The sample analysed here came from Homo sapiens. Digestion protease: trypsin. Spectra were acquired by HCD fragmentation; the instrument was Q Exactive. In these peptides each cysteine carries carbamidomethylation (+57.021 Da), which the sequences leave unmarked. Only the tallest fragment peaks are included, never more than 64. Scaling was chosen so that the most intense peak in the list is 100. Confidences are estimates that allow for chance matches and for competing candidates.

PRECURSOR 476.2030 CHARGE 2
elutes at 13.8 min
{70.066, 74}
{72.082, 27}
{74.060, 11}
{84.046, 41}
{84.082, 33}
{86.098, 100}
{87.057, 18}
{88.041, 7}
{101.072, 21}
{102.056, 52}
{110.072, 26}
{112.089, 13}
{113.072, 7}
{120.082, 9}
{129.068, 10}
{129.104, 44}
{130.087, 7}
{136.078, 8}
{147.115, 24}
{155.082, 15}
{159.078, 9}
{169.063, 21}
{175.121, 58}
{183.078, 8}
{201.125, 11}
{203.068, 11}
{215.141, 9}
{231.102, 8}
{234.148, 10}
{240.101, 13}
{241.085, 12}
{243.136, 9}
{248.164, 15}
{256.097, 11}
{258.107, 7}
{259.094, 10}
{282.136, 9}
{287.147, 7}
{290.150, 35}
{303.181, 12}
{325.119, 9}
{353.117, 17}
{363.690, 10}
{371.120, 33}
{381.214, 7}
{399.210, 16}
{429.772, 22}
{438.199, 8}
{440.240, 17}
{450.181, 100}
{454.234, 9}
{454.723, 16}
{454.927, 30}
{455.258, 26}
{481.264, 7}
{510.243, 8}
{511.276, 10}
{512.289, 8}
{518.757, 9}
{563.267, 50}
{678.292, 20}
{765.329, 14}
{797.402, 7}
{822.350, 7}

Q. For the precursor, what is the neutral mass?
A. A neutral mass of 950.391 Da follows from (m/z − 1.00728) × 2.

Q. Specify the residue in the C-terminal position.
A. Arginine (R)

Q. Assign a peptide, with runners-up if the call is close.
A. EGSDLCDR (0.99)

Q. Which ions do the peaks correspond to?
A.
* 86.10 = immonium L/I
* 450.18 = y3
* 175.12 = y1
* 102.06 = a1
* 563.27 = y4
* 84.05 = immonium E-H2O
* 290.15 = y2
* 371.12 = b4-H2O
* 169.06 = b2-H2O
* 678.29 = y5
* 765.33 = y6
* 112.09 = immonium R-NH3
* 256.10 = b3-H2O
* 203.07 = int(SD)
* 282.14 = y4++
* 159.08 = a2
* 88.04 = immonium D
* 822.35 = y7

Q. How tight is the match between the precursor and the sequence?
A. The m/z calculates to 476.1955, so the error is +15.8 ppm.

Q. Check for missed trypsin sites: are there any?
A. None present.